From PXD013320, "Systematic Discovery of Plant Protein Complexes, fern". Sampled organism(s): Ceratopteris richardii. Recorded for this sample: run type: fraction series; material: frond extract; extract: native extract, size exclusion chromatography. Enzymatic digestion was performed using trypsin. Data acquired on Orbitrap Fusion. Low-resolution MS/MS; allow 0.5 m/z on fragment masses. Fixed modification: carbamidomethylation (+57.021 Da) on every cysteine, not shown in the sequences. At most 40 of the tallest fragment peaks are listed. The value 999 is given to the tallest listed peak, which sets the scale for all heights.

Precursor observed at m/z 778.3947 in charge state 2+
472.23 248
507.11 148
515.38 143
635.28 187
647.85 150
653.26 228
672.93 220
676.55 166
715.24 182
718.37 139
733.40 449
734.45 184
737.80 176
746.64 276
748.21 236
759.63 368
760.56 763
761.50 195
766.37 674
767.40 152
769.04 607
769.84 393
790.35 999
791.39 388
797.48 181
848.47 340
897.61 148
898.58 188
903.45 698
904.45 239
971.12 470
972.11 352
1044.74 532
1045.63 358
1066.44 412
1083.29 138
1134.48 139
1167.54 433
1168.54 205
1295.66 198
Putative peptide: M[Oxidation]LQTYLGPDVFQK
Confidence: 99%
Mods: oxidation on M1 | Formula: C71H110N16O21S | Share of listed intensity explained: 51% | Bond coverage: 7 of 12 | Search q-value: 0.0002
Interpreted peaks:
472.23 248 b4-H2O
507.11 148 unknown
515.38 143 unknown
635.28 187 b5-H2O
647.85 150 unknown
653.26 228 b5
672.93 220 unknown
676.55 166 unknown
715.24 182 unknown
718.37 139 unknown
733.40 449 y6
734.45 184 y6 iso1
737.80 176 unknown
746.64 276 unknown
748.21 236 unknown
759.63 368 unknown
760.56 763 unknown
761.50 195 unknown
766.37 674 b6
767.40 152 b6 iso1
769.04 607 prec-H2O^2+
769.84 393 unknown
790.35 999 y7
791.39 388 y7 iso1
797.48 181 unknown
848.47 340 unknown
897.61 148 unknown
898.58 188 unknown
903.45 698 y8
904.45 239 y8 iso1
971.12 470 unknown
972.11 352 unknown
1044.74 532 unknown
1045.63 358 unknown
1066.44 412 y9
1083.29 138 unknown
1134.48 139 b10
1167.54 433 y10
1168.54 205 y10 iso1
1295.66 198 y11